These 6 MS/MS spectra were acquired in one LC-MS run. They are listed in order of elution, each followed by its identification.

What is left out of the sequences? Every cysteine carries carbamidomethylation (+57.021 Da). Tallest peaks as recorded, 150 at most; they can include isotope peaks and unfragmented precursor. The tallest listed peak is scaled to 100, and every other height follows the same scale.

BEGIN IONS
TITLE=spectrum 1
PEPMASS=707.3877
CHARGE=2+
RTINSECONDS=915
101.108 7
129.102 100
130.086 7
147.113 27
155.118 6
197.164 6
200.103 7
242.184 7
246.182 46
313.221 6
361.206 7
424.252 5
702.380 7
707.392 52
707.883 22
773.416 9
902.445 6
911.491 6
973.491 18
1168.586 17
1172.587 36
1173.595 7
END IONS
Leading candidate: KIAQAEAQAAADVK, secure
PTMs: none
Residues the ladder does not order: K1-I2, Q8-A9
What each peak is: {"147.11": "y(1)+", "246.18": "y(2)+", "361.21": "y(3)+", "702.38": "y(7)+", "773.42": "y(8)+", "902.45": "y(9)+", "973.49": "y(10)+", "1172.59": "y(12)+", "242.18": "b(2)+", "313.22": "b(3)+", "911.49": "b(9)+", "1168.59": "b(12)+", "129.10": "y(1)-H2O+", "130.09": "y(1)-NH3+", "424.25": "b(4)-NH3+", "101.11": "a(1)+", "200.10": "AQ internal", "1173.60": "y(12)+ iso1"}

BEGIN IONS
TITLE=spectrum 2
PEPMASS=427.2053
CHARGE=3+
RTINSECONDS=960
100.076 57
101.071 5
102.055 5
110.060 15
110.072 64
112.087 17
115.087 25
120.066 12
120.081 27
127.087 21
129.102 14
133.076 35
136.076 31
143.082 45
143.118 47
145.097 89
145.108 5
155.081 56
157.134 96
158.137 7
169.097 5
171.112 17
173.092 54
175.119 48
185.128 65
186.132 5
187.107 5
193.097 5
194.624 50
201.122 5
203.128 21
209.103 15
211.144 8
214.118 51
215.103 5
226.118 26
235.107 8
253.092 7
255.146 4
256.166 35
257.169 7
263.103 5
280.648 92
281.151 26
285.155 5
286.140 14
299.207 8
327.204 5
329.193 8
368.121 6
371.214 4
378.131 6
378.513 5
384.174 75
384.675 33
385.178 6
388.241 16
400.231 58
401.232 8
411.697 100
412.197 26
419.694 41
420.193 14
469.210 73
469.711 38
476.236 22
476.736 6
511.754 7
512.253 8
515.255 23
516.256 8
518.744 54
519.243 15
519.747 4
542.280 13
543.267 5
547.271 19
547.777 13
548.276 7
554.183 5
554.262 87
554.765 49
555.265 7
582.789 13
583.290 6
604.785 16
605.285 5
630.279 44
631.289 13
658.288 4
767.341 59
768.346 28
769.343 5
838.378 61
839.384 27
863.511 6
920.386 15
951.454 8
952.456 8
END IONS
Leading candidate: ATAVDFDGDGRR, secure
PTMs: none
Residues the ladder does not order: F6-D7, G8-D9, G10-R11
What each peak is: {"175.12": "y(1)+", "388.24": "y(3)+", "194.62": "y(3)++", "280.65": "y(5)++", "411.70": "y(7)++", "469.21": "y(8)++", "518.74": "y(9)++", "554.26": "y(10)++", "604.79": "y(11)++", "173.09": "b(2)+", "371.21": "y(3)-NH3+", "542.28": "y(5)-H2O+", "543.27": "y(5)-NH3+", "658.29": "y(6)-NH3+", "920.39": "y(8)-NH3+", "155.08": "b(2)-H2O+", "226.12": "b(3)-H2O+", "145.10": "a(2)+", "286.14": "AVD internal", "378.13": "DFD internal", "112.09": "immonium R-NH3", "120.08": "immonium F", "281.15": "y(5)++ iso1", "412.20": "y(7)++ iso1", "469.71": "y(8)++ iso1", "519.24": "y(9)++ iso1", "519.75": "y(9)++ iso2", "554.77": "y(10)++ iso1", "555.27": "y(10)++ iso2", "605.29": "y(11)++ iso1"}
Probable second peptide in the scan: IAAALAHDDAGPR, 3+, precursor 426.56. Ions: b(2)+ 185.13, b(3)+ 256.17, b(4)+ 327.20, y(3)+ 329.19, y(4)+ 400.23, y(5)+ 515.26, y(6)+ 630.28, y(7)+ 767.34, y(8)+ 838.38

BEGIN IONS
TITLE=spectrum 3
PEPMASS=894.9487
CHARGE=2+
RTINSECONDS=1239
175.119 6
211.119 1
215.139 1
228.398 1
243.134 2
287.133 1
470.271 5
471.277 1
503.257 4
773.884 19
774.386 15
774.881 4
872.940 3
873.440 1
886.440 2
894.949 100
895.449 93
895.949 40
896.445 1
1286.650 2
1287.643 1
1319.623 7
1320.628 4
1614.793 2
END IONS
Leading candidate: LEARPTATMSVEAQER, probable
PTMs: none
Residues the ladder does not order: L1-E2, A3-R4, P5-E12, A13-E15
What each peak is: {"175.12": "y(1)+", "503.26": "y(4)+", "1319.62": "y(12)+", "773.88": "y(14)++", "243.13": "b(2)+", "470.27": "b(4)+", "1286.65": "b(12)+", "1614.79": "b(15)+", "287.13": "y(2)-NH3+", "215.14": "a(2)+", "886.44": "parent-NH3++", "894.95": "parent++", "471.28": "b(4)+ iso1", "774.39": "y(14)++ iso1", "895.45": "parent++ iso1", "895.95": "parent++ iso2", "896.45": "parent++ iso3", "1287.64": "b(12)+ iso1", "1320.63": "y(12)+ iso1"}

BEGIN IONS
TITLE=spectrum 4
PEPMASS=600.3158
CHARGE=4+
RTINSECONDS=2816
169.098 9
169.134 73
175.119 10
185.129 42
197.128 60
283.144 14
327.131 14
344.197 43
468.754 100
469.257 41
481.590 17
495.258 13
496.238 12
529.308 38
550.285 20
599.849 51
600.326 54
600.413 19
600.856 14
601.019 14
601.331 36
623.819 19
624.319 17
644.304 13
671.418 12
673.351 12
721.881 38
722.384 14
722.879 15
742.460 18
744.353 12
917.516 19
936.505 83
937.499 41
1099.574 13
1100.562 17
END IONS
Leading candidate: QAALEMVGGVPVFYPEAHKGAAR, probable
PTMs: none
Residues the ladder does not order: Q1-M6, V7-V10, P15-A22
What each peak is: {"175.12": "y(1)+", "936.51": "y(9)+", "468.75": "y(9)++", "1099.57": "y(10)+", "550.29": "y(10)++", "623.82": "y(11)++", "673.35": "y(12)++", "721.88": "y(13)++", "481.59": "y(13)+++", "644.30": "b(6)+", "495.26": "b(5)-H2O+", "496.24": "b(5)-NH3+", "169.13": "VP-CO internal", "185.13": "AL internal", "197.13": "VP internal", "344.20": "PVF internal", "469.26": "y(9)++ iso1", "624.32": "y(11)++ iso1", "722.38": "y(13)++ iso1", "722.88": "y(13)++ iso2"}

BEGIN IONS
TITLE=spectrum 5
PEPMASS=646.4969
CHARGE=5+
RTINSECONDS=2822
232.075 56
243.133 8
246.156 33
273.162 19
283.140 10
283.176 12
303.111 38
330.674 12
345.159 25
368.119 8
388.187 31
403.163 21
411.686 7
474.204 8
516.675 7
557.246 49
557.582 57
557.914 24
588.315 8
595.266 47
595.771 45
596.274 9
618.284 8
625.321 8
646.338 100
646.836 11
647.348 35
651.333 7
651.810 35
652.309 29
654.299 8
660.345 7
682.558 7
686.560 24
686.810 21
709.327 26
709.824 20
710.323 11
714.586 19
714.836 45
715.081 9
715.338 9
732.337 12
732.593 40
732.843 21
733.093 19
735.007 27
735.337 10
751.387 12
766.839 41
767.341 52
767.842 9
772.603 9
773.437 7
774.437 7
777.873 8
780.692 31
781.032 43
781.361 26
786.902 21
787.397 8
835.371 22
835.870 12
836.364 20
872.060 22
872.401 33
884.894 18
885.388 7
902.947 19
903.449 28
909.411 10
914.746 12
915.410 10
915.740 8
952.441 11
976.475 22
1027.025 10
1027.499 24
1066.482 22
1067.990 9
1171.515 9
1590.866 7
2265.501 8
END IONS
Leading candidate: AACALECIHAYSLVHDDLPAMDDDDVRR, secure
PTMs: only the fixed ones
Residues the ladder does not order: A1-C3, E6-I8, Y11-L13, P19-D22, D25-R28
What each peak is: {"273.16": "y(4)++", "660.35": "y(5)+", "330.67": "y(5)++", "388.19": "y(6)++", "595.27": "y(10)++", "651.81": "y(11)++", "709.33": "y(12)++", "766.84": "y(13)++", "835.37": "y(14)++", "557.25": "y(14)+++", "884.89": "y(15)++", "1066.48": "y(18)++", "735.01": "y(19)+++", "780.69": "y(20)+++", "914.75": "y(23)+++", "952.44": "y(24)+++", "303.11": "b(3)+", "1171.52": "y(10)-H2O+", "345.16": "CAL internal", "368.12": "HDD internal", "403.16": "LEC internal", "474.20": "CALE internal", "557.58": "y(14)+++ iso1", "557.91": "y(14)+++ iso2", "595.77": "y(10)++ iso1", "596.27": "y(10)++ iso2", "652.31": "y(11)++ iso1", "709.82": "y(12)++ iso1", "710.32": "y(12)++ iso2", "735.34": "y(19)+++ iso1", "767.34": "y(13)++ iso1", "767.84": "y(13)++ iso2", "781.03": "y(20)+++ iso1", "781.36": "y(20)+++ iso2", "835.87": "y(14)++ iso1", "836.36": "y(14)++ iso2", "885.39": "y(15)++ iso1"}

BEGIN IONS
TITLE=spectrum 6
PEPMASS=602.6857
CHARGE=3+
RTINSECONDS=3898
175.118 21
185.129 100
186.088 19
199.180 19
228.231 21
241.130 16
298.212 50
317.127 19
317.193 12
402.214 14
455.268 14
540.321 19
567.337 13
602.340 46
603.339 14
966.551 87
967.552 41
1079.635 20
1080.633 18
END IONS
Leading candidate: IALIGAGMIGGTLAHIAAR, probable
PTMs: none
Residues the ladder does not order: I1-A2, I4-M8, G11-A14, H15-I16
What each peak is: {"175.12": "y(1)+", "317.19": "y(3)+", "567.34": "y(5)+", "455.27": "y(9)++", "966.55": "y(10)+", "1079.64": "y(11)+", "540.32": "y(11)++", "185.13": "b(2)+", "298.21": "b(3)+", "186.09": "GAG internal", "317.13": "GAGM internal", "967.55": "y(10)+ iso1", "1080.63": "y(11)+ iso1"}

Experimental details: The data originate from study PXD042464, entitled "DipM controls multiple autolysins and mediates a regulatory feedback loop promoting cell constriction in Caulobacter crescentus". Species: Caulobacter vibrioides. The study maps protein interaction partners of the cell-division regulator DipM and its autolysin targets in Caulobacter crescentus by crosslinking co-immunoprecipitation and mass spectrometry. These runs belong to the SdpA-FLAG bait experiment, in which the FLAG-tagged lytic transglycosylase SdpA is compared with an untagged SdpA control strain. Sample details: strain: NA1000 derivative; material: cells; extract: anti-FLAG co-immunoprecipitation after formaldehyde crosslinking. The digesting enzyme was trypsin. Instrument used: Q Exactive Plus. Fragmentation used: HCD.